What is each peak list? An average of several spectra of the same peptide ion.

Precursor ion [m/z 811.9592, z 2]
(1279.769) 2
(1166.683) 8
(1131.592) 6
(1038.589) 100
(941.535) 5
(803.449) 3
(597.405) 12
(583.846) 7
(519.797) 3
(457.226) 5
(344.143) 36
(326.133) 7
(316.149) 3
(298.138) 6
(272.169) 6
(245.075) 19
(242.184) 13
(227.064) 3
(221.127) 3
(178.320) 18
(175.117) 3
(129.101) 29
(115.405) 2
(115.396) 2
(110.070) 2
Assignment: EDVLKPGTADILVPR
Probability correct: 0.99
Chemical formula: C72H123N19O23
Cleavages seen: 8 of 14
From protein: DNA-directed RNA polymerase subunit beta' (rpoC, P0A8T7)
Position in protein: 846-860
Assigned peaks: {"y1+": 175.12, "y2+": 272.17, "y5+": 597.41, "y9+": 941.54, "y10+": 1038.59, "y10++": 519.80, "y11+": 1166.68, "y11++": 583.85, "y12+": 1279.77, "b2+": 245.08, "b3+": 344.14, "b4+": 457.23, "b2-H2O+": 227.06, "b3-H2O+": 326.13, "a3+": 316.15, "p-NH3++": 803.45, "int. LK": 242.18}

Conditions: This one is from Escherichia coli. Fragmentation by HCD.